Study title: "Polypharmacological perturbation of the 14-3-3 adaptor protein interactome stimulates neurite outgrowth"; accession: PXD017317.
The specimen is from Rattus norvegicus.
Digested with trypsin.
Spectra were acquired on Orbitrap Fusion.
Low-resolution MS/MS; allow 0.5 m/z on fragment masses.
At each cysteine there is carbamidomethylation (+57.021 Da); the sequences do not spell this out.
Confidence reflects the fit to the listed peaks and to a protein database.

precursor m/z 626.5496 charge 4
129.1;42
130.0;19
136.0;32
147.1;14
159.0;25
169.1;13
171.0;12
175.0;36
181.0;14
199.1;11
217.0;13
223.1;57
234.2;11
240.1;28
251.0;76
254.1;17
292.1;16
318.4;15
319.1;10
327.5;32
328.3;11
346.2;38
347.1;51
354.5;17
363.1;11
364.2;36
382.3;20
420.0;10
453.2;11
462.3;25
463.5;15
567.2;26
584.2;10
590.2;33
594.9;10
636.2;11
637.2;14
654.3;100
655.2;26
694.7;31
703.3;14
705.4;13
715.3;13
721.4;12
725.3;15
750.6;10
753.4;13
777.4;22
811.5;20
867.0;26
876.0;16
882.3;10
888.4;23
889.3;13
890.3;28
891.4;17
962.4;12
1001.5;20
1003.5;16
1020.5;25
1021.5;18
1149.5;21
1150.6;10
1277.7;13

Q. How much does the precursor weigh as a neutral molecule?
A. Mass (neutral) 2502.169 Da, computed as (m/z − 1.00728) × 4.

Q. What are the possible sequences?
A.
  RPQANSVESEQKEEWDKDTAR	0.99

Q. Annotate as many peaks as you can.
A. a(1) = 129.1, W immonium = 159.0, y(1) = 175.0, b(2) = 254.1, b(6)++ = 327.5, y(3) = 347.1, b(3)-H2O = 364.2, b(3) = 382.3, b(4) = 453.2, y(4) = 462.3, b(5) = 567.2, y(5) = 590.2, b(6)-H2O = 636.2, b(6)-NH3 = 637.2, b(6) = 654.3, b(6) M+1 = 655.2, y(11)++ = 703.3, y(6) = 705.4, b(7) = 753.4, y(13)++ = 811.5, y(14)-H2O++ = 867.0, y(14)++ = 876.0, b(8) = 882.3, y(8) = 1020.5, y(9) = 1149.5, y(9) M+1 = 1150.6, y(10) = 1277.7

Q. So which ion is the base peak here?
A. m/z 654.3 is labelled b(6), which refers to the first 6 residues (RPQANS), charge 1+.